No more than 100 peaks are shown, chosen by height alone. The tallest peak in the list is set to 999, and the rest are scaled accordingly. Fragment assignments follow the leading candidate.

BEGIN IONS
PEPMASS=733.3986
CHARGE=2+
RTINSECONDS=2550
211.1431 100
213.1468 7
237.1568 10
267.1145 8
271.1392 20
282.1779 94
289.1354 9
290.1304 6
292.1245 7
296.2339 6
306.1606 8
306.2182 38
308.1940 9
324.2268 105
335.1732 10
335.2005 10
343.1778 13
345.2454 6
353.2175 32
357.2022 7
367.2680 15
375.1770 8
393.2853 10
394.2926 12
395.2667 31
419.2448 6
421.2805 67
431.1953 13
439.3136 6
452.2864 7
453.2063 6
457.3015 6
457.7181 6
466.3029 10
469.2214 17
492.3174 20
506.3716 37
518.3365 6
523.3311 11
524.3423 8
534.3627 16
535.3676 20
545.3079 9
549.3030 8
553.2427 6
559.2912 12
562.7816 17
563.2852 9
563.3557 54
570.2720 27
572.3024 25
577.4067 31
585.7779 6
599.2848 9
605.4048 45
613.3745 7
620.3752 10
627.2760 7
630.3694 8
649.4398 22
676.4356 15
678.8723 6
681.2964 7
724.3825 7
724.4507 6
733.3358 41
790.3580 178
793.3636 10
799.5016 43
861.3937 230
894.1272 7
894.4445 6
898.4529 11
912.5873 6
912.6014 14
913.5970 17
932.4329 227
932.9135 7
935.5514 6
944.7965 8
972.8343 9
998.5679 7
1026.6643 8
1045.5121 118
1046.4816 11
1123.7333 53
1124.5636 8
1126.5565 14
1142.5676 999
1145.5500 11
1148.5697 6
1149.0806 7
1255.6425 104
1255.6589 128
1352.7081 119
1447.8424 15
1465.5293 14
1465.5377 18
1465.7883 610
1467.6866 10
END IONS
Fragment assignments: y2 at 306.1606, y3 at 469.2214, y4 at 570.2720, y6 at 790.3580, y7 at 861.3937, y7^2 at 431.1953, y8 at 932.4329, y9 at 1045.5121, y10 at 1142.5676, y11 at 1255.6425, y12 at 1352.7081, b2 at 211.1431, b3 at 324.2268, b4 at 421.2805, b5 at 534.3627, b6 at 605.4048, b7 at 676.4356, y2-17 at 289.1354, y4-17 at 553.2427, y8-18^2 at 457.7181, y10-18 at 1124.5636, y10-18^2 at 562.7816, b3-18 at 306.2182, a3 at 296.2339, a4 at 393.2853, a5 at 506.3716, a6 at 577.4067, p-18^2 at 724.3825, p at 1465.7883, internal-PLP at 308.1940, internal-PLAA at 353.2175, internal-LPLA at 395.2667, internal-PLPLA at 492.3174, internal-PLPLAA at 563.3557, y10-18^2 M+1 at 563.2852
Proposed peptides:
1. LPLPLAAGYTYMR (confidence 0.99)
Mods: none; Chemical formula: C69H108N16O17S; Precursor error: +1.9 ppm; Cleavages seen: 10 of 12; Neutral mass: 1464.783 Da; Stretches of unproven order: G8-Y9, M12-R13

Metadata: The biological material was derived from Caulobacter vibrioides NA1000. Experimental condition: strain: NA1000; material: whole cells. The sample was digested using trypsin. The instrument in this experiment was timsTOF Pro.